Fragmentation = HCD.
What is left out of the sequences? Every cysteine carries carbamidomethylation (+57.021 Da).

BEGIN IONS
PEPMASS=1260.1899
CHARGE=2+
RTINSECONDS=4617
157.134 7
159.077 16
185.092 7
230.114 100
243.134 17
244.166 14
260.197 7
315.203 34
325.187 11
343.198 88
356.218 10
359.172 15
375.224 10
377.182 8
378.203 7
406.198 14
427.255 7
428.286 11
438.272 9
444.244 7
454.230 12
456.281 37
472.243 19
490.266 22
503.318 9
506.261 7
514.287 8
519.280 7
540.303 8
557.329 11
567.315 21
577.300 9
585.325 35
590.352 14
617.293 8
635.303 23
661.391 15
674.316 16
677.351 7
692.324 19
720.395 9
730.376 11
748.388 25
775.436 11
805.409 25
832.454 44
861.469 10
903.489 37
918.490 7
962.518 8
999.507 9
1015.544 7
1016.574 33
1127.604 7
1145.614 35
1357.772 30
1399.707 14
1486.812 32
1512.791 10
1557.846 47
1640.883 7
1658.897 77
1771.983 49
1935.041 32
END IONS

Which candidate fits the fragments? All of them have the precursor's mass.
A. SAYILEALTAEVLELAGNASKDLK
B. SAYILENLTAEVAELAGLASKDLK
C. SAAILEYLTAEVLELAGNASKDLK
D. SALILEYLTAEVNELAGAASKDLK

Pick C, SAAILEYLTAEVLELAGNASKDLK.

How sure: almost certain, 99%
Interpreted peaks: {"b_3": 230.114, "b_4": 343.198, "y_16": 1658.897, "y_17": 1771.983, "y_15": 1557.846, "y_8": 832.454, "b_5": 456.281, "y_9": 903.489, "y_11": 1145.614, "b_6": 585.325, "a_4": 315.203, "y_10": 1016.574, "y_18": 1935.041, "y_14": 1486.812, "y_13": 1357.772, "b_7": 748.388, "b_6-H2O": 567.315, "internal LE": 243.134, "b_2": 159.077, "y_6": 661.391, "y_5": 590.352, "internal LEY": 406.198, "b_4-H2O": 325.187, "a_5": 428.286, "y_7": 775.436, "b_7-H2O": 730.376, "a_6": 557.329, "y_3": 375.224, "internal ILE": 356.218, "b_8": 861.469, "b_5-H2O": 438.272, "y_4": 503.318, "a_7": 720.395, "b_9": 962.518, "y_2": 260.197, "internal AILE": 427.255, "internal ILEY": 519.280, "y_11-H2O": 1127.604, "internal SKDL": 444.244, "internal YLT": 378.203, "y_16-H2O": 1640.883, "b_10-H2O": 1015.544}